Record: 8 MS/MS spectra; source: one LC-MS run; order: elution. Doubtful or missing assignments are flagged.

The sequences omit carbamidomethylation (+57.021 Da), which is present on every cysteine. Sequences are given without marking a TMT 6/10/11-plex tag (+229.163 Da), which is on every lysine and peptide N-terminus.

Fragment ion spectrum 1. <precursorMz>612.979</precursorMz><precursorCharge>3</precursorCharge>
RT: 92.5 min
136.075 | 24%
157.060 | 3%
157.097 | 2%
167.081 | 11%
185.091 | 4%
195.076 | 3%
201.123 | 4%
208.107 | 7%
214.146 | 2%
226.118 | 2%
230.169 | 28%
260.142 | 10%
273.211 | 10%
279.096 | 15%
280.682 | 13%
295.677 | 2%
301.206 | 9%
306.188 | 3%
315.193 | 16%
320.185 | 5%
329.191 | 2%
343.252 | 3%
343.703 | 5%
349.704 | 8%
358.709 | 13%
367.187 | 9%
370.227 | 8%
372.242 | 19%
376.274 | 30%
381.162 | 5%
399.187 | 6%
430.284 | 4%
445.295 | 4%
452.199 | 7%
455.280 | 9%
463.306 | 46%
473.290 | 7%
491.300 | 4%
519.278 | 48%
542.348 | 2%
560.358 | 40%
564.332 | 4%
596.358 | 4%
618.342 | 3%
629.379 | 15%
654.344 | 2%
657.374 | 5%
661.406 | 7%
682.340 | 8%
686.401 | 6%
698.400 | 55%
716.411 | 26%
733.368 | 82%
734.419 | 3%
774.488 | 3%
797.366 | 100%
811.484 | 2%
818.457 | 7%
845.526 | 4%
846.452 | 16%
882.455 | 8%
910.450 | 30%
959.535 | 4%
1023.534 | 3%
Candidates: {"AAM(ox)YDIISS(ph)PSK": "almost certain"}
Formula: C72[13C]8H132N15[15N]2O27PS
Theoretical neutral mass: 1835.9146 Da
Bonds covered: 10 of 11
Taxon: Homo sapiens
Peaks accounted for: {"imm. Y": 136.075, "internal PS-CO": 157.097, "internal PS-H2O": 167.081, "internal PS": 185.091, "internal IS": 201.123, "intact tag": 230.169, "a1": 273.211, "internal YD": 279.096, "y3^2+": 280.682, "b1": 301.206, "y4-H3PO4^2+": 315.193, "y5-H3PO4^2+": 358.709, "b2": 372.242, "y1": 376.274, "y5-NH3^2+": 399.187, "y2-H2O": 445.295, "b3-CH4SO": 455.280, "y2": 463.306, "b3": 519.278, "y3-H2O": 542.348, "y3": 560.358, "b4-CH4SO": 618.342, "y4-H3PO4": 629.379, "a4": 654.344, "b4": 682.340, "y5-H3PO4": 716.411, "b5-CH4SO": 733.368, "b5": 797.366, "b6-CH4SO": 846.452, "a6": 882.455, "b6": 910.450, "b7-CH4SO": 959.535, "b7": 1023.534}

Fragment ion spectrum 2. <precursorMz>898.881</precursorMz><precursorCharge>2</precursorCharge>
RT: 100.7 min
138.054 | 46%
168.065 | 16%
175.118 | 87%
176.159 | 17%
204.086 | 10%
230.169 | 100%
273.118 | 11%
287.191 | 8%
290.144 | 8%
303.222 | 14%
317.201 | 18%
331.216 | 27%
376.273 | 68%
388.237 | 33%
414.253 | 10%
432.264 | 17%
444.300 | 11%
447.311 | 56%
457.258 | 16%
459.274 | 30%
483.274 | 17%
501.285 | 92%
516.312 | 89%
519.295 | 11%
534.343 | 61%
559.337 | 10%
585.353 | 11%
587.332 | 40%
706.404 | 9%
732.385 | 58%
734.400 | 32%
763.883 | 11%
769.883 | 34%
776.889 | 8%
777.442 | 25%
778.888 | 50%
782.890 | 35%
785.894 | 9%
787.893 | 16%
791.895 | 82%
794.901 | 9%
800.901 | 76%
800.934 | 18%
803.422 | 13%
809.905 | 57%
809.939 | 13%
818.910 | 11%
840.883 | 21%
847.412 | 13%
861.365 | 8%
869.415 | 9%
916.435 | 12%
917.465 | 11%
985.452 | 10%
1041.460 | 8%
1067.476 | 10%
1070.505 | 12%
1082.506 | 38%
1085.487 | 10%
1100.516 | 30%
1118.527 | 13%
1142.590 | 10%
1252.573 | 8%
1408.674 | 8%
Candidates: {"TTS(ph)PSS(ph)DTDLLDR": "more likely than not", "TTS(ph)PS(ph)SDTDLLDR": "less likely"}
Taxon: Homo sapiens
Peaks accounted for (first sequence): {"y1": 175.118, "intact tag": 230.169, "y2-NH3": 273.118, "y2": 290.144, "a1": 303.222, "b1": 331.216, "b2-H2O": 414.253, "b2": 432.264, "b3-H3PO4": 501.285, "y4": 516.312, "y6": 732.385, "y7": 847.412, "y8-H3PO4": 916.435, "y10-H3PO4": 1100.516}

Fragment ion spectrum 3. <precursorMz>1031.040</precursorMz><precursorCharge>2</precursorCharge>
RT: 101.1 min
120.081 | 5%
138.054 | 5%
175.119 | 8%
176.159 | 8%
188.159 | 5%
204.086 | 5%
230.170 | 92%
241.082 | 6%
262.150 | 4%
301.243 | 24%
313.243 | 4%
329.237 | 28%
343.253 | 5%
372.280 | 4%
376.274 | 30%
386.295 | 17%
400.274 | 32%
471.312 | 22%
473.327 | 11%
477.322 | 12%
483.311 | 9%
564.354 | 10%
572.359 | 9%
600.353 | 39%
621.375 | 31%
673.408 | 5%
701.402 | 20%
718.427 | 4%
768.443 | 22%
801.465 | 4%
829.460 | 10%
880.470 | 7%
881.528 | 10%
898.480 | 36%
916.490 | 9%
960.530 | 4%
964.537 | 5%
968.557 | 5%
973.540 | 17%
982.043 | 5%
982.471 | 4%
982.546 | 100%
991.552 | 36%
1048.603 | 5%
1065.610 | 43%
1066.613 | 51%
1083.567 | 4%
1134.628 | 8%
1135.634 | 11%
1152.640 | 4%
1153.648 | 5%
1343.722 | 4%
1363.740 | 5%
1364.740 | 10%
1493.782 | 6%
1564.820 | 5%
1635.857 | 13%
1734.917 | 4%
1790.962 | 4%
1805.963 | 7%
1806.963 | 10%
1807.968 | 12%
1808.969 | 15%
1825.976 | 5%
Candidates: {"VAAETQS(ph)PSLFGSTK": "almost certain"}
Formula: C82[13C]8H148N19[15N]2O31P
Theoretical neutral mass: 2060.0597 Da
Bonds covered: 14 of 14
Taxon: Homo sapiens
Peaks accounted for: {"imm. F": 120.081, "intact tag": 230.170, "a1": 301.243, "b1": 329.237, "a2": 372.280, "y1": 376.274, "b2": 400.274, "b3": 471.312, "y2": 477.322, "y3": 564.354, "a4": 572.359, "b4": 600.353, "y4": 621.375, "a5": 673.408, "b5": 701.402, "y5": 768.443, "a6": 801.465, "b6": 829.460, "y6": 881.528, "b7-H3PO4": 898.480, "y7": 968.557, "prec-H3PO4^2+": 982.043, "y8": 1065.610, "y8 iso1": 1066.613, "y9-H3PO4": 1134.628, "y9-H3PO4 iso1": 1135.634, "y11-H3PO4": 1363.740}

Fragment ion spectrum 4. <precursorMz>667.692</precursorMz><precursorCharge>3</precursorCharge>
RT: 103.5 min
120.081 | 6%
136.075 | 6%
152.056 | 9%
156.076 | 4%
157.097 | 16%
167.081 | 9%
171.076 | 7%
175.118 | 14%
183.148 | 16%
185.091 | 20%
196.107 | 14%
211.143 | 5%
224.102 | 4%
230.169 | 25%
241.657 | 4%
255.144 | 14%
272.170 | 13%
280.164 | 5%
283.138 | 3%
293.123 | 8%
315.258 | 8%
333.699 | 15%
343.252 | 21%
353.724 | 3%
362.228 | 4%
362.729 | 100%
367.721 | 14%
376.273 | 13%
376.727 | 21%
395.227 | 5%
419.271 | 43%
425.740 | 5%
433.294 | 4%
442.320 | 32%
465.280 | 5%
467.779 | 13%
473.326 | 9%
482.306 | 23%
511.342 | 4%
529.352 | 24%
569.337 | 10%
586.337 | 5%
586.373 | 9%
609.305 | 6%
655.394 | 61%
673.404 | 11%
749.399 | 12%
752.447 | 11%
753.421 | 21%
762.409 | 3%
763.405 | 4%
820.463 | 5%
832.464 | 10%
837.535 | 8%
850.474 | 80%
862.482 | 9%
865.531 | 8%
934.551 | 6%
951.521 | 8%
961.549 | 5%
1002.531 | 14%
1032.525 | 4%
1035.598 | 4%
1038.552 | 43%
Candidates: {"IVSGS(ph)PISTPSPSPLPR": "almost certain"}
Formula: C83[13C]4H147N21[15N]O29P
Theoretical neutral mass: 2000.0546 Da
Bonds covered: 13 of 16
Taxon: Homo sapiens
Peaks accounted for: {"internal PS-CO": 157.097, "internal PS-H2O": 167.081, "y1": 175.118, "internal PI-CO": 183.148, "internal PS": 185.091, "internal PI": 211.143, "intact tag": 230.169, "y4^2+": 241.657, "y2-NH3": 255.144, "y2": 272.170, "a1": 315.258, "y6^2+": 333.699, "b1": 343.252, "internal PSPL": 395.227, "y8^2+": 425.740, "b2": 442.320, "y4-NH3": 465.280, "y4": 482.306, "b3-H2O": 511.342, "b3": 529.352, "y5": 569.337, "b4": 586.373, "b5-H3PO4": 655.394, "b6-H3PO4": 752.447, "y7": 753.421, "y8-H2O": 832.464, "y8": 850.474, "b7-H3PO4": 865.531, "y9": 951.521, "b8-H2O": 1032.525, "y10": 1038.552}

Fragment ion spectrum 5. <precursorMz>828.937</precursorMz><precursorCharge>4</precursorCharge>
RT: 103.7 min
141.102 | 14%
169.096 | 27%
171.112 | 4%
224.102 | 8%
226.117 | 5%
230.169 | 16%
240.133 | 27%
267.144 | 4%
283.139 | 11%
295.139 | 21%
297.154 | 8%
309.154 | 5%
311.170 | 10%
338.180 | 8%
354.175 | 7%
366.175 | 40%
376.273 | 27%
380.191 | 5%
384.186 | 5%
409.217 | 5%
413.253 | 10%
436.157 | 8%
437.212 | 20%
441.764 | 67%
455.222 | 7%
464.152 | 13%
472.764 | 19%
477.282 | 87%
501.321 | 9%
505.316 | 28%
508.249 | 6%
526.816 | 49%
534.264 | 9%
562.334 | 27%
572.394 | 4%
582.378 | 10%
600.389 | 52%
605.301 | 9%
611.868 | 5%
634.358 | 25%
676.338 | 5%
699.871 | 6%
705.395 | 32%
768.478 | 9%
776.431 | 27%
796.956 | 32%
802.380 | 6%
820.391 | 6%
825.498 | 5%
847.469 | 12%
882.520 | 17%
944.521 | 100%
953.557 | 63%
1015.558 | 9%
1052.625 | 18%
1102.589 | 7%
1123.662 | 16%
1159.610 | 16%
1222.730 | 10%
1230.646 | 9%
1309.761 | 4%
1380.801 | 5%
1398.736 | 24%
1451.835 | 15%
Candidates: {"LASVPAGGAVAVSAAPGS(ph)AAPAAGSAPAAAEEK": "almost certain"}
Formula: C135[13C]8H237N36[15N]2O49P
Theoretical neutral mass: 3311.7168 Da
Bonds covered: 24 of 32
Taxon: Homo sapiens
Peaks accounted for: {"internal PA-CO": 141.102, "internal PA": 169.096, "internal AV": 171.112, "internal PAG": 226.117, "intact tag": 230.169, "internal AAP": 240.133, "internal PAGG": 283.139, "internal AAPG": 297.154, "internal AAPA": 311.170, "internal PAGGA": 354.175, "y1": 376.273, "internal PAAGS": 384.186, "internal PAAGSA": 455.222, "internal PGS(ph)AA": 464.152, "y7^2+": 472.764, "b3": 501.321, "y2": 505.316, "a4": 572.394, "b4-H2O": 582.378, "b4": 600.389, "y3": 634.358, "y13^2+": 699.871, "y4": 705.395, "b6": 768.478, "y5": 776.431, "b7": 825.498, "y6": 847.469, "b8": 882.520, "y7": 944.521, "b9": 953.557, "y8": 1015.558, "b10": 1052.625, "y9": 1102.589, "b11": 1123.662, "y10": 1159.610, "b12": 1222.730, "y11": 1230.646, "b13": 1309.761, "b14": 1380.801, "y13": 1398.736, "b15": 1451.835}

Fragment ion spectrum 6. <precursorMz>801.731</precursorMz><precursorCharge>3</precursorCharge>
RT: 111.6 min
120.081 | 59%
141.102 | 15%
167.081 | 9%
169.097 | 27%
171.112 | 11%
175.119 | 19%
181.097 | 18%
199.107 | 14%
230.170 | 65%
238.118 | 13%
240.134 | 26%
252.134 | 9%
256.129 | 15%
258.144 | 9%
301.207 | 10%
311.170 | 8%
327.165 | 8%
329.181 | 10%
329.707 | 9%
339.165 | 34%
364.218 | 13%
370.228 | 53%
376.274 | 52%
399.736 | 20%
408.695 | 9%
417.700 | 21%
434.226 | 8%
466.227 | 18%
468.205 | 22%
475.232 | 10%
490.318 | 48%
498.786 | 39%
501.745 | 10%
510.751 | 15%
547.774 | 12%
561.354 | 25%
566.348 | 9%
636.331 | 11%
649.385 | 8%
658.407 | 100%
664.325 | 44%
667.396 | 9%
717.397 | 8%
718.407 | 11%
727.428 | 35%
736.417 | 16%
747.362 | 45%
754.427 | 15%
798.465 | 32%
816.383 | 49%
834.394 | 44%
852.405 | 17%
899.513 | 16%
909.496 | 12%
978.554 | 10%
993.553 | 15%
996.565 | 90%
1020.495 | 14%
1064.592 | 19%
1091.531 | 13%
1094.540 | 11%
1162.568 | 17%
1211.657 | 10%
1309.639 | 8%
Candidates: {"AS(ph)PVTSPAAAFPTAS(ph)PANK": "almost certain"}
Formula: C95[13C]8H167N23[15N]2O36P2
Theoretical neutral mass: 2402.1690 Da
Bonds covered: 12 of 18
Taxon: Homo sapiens
Peaks accounted for: {"imm. F": 120.081, "internal PA-CO": 141.102, "internal PA": 169.097, "internal PT-CO": 171.112, "internal PT-H2O": 181.097, "internal PT": 199.107, "intact tag": 230.170, "internal SPA-H2O": 238.118, "internal PAA": 240.134, "internal SPA": 256.129, "b1": 301.207, "internal PAAA": 311.170, "internal SPAA": 327.165, "y4^2+": 329.707, "y5-H3PO4^2+": 364.218, "b2-H3PO4": 370.228, "y1": 376.274, "y6-H3PO4^2+": 399.736, "b2": 468.205, "y2": 490.318, "y8-H3PO4^2+": 498.786, "y8^2+": 547.774, "y3": 561.354, "b4-H3PO4": 566.348, "a4": 636.331, "y4": 658.407, "b4": 664.325, "b5-H3PO4": 667.396, "y5-H3PO4": 727.428, "b5-H2O": 747.362, "b6-H3PO4": 754.427, "y6-H3PO4": 798.465, "b6-H2O": 834.394, "b6": 852.405, "y7-H3PO4": 899.513, "b9-H3PO4": 993.553, "y8-H3PO4": 996.565, "b8": 1020.495, "b10-H3PO4": 1064.592, "b9": 1091.531, "y8": 1094.540, "b10": 1162.568, "b11-H3PO4": 1211.657, "b11": 1309.639}

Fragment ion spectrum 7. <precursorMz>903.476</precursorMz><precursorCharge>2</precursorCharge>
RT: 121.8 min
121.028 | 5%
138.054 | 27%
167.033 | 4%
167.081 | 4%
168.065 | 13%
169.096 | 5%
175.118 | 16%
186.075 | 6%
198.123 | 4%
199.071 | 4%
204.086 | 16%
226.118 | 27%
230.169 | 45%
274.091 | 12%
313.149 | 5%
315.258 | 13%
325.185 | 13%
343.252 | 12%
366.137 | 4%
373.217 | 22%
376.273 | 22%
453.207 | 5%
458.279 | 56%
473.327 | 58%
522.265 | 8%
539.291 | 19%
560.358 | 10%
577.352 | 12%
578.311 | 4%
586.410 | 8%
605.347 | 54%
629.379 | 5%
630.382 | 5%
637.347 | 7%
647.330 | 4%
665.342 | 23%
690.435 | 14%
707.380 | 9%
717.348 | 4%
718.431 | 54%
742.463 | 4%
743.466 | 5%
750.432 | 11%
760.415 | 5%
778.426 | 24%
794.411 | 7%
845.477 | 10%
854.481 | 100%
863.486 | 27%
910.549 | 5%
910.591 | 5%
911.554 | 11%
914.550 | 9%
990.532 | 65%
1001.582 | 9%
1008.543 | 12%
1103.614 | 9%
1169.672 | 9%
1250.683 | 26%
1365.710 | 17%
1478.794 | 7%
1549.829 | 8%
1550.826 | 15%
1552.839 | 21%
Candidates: {"IDFIPVSPAPS(ph)PTR": "almost certain"}
Formula: C77[13C]4H130N18[15N]O25P
Theoretical neutral mass: 1804.9327 Da
Bonds covered: 9 of 13
Taxon: Homo sapiens
Peaks accounted for: {"internal PA": 169.096, "y1": 175.118, "intact tag": 230.169, "a1": 315.258, "b1": 343.252, "y3": 373.217, "b2": 458.279, "y5-H3PO4": 539.291, "a3": 577.352, "b3": 605.347, "a4": 690.435, "y7-H3PO4": 707.380, "b4": 718.431, "y8-H3PO4": 794.411, "prec-H3PO4^2+": 854.481, "b6": 914.550, "y10-H3PO4": 990.532, "b7": 1001.582, "y11-H3PO4": 1103.614, "b9": 1169.672, "y12-H3PO4": 1250.683, "y13-H3PO4": 1365.710}

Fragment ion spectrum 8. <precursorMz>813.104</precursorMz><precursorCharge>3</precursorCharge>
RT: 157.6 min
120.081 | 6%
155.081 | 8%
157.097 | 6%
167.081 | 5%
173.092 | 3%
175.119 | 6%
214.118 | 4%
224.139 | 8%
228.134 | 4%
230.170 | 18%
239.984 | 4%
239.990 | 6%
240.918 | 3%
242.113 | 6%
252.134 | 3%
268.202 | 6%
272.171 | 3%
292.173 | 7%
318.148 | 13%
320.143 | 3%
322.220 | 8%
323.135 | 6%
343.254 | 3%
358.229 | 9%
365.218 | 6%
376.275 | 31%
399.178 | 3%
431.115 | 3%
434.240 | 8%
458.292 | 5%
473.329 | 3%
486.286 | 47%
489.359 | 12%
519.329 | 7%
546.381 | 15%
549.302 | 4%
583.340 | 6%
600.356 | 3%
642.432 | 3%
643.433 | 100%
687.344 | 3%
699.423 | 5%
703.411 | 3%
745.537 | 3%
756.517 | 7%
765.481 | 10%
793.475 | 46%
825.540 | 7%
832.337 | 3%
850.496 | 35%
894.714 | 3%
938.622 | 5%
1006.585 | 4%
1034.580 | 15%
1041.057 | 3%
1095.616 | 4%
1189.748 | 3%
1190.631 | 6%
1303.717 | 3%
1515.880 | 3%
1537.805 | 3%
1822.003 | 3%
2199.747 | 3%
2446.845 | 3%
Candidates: {"QQPPLGPSSS(ph)LLS(ph)LPGLK": "about even", "QQPPLGPSS(ph)SLLS(ph)LPGLK": "about even"}
Taxon: Homo sapiens
Peaks accounted for (first sequence): {"internal GP": 155.081, "intact tag": 230.170, "internal GPS": 242.113, "y4^2+": 322.220, "b1": 358.229, "internal PPLG": 365.218, "y1": 376.275, "a2": 458.292, "b2": 486.286, "y2": 489.359, "y3": 546.381, "internal PPLGPS": 549.302, "b3": 583.340, "y4": 643.433, "y5": 756.517, "a5": 765.481, "b5": 793.475, "y6-H3PO4": 825.540, "b6": 850.496, "y7-H3PO4": 938.622, "a8": 1006.585, "b8": 1034.580, "b10-H3PO4": 1190.631, "b11-H3PO4": 1303.717}

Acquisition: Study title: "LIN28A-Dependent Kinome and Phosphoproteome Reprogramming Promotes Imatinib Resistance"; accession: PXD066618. The sample analysed here came from Homo sapiens. The study compares the proteome and phosphoproteome of the K562 chronic myeloid leukemia cell line with an imatinib-resistant derivative (ImR), cultured with or without imatinib, to find mediators of tyrosine kinase inhibitor resistance. Further TMT plexes compare ImR cells with LIN28A shRNA knockdown against scrambled control, and K562 cells overexpressing LIN28A against empty vector. Each run is a high-pH fraction of one multiplexed TMT-11plex pool, so conditions are mixed within each run. SP3 cleanup, LysC/trypsin digestion, TMT-11plex labelling with pervanadate-treated pTyr booster channel; SH2-superbinder pTyr enrichment then Ti4+-IMAC pSer/pThr enrichment; high-pH reversed-phase fractionation; nanoLC C18 on a Q Exactive Plus in DDA mode. Sample details: material: cells; medium: IMDM with GlutaMAX and 10% fetal bovine serum; extract: pSer/pThr phosphopeptides (Ti4+-IMAC). Peptides were produced with trypsin as the protease. Instrument: Q Exactive Plus; fragmentation: HCD.